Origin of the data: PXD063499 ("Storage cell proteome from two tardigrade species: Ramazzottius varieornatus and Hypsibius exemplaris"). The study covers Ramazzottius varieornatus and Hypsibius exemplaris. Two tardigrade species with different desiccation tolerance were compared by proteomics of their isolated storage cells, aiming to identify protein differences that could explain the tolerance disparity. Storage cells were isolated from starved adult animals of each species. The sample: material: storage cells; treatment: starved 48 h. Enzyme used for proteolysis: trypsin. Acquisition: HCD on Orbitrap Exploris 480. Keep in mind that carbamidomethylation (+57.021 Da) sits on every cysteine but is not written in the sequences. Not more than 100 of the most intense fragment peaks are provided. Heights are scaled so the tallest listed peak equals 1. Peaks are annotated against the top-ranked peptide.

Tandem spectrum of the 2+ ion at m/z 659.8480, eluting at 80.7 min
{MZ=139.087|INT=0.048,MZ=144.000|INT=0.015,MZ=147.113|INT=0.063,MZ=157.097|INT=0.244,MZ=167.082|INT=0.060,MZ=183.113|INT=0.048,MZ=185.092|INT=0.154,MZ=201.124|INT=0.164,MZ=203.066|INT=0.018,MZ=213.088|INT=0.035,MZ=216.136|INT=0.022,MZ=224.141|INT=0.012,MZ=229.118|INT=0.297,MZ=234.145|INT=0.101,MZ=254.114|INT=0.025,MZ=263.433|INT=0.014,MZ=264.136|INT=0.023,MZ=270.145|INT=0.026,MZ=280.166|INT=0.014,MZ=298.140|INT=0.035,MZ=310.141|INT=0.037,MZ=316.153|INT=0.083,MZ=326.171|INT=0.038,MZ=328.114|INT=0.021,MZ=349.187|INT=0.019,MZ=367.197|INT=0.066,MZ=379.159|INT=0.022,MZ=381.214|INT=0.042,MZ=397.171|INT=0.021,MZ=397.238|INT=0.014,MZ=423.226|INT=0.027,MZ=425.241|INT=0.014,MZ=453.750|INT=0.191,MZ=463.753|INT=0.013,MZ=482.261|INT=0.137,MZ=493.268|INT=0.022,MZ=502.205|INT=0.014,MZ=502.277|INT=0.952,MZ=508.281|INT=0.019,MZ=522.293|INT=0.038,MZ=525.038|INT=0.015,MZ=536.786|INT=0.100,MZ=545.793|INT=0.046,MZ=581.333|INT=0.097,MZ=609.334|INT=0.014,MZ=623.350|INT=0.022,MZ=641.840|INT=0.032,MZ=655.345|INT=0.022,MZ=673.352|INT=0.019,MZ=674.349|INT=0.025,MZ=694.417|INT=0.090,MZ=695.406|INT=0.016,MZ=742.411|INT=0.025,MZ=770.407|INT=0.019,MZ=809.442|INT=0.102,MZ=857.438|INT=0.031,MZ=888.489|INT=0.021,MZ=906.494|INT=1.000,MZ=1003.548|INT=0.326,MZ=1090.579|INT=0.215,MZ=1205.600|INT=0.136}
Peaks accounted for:
mz,ion
147.113,y1 +K
234.145,y2 +S
381.214,y3 +F
482.261,y4 +T
581.333,y5 +V
694.417,y6 +I
809.442,y7 +D
906.494,y8 +P
453.750,y8^2
1003.548,y9 +P
502.277,y9^2
1090.579,y10 +S
545.793,y10^2
1205.600,y11 +D
229.118,b2 +LD
316.153,b3 +S
216.136,y2-18
888.489,y8-18
493.268,y9-18^2
536.786,y10-18^2
298.140,b3-18
201.124,a2
157.097,internal SP-28
167.082,internal SP-18
185.092,internal SP
203.066,internal DS
213.088,internal PD
310.141,internal PPD
326.171,internal PDI
397.171,internal DSPP
423.226,internal PPDI
425.241,internal PDIV
522.293,internal PPDIV
673.352,internal PDIVTF
Candidate: LDSPPDIVTFSK [0.99]
Monoisotopic mass: 1317.6816 Da; Bonds covered: 11 of 11; Measured neutral mass: 1317.681 Da; Residues whose order the peaks leave open: none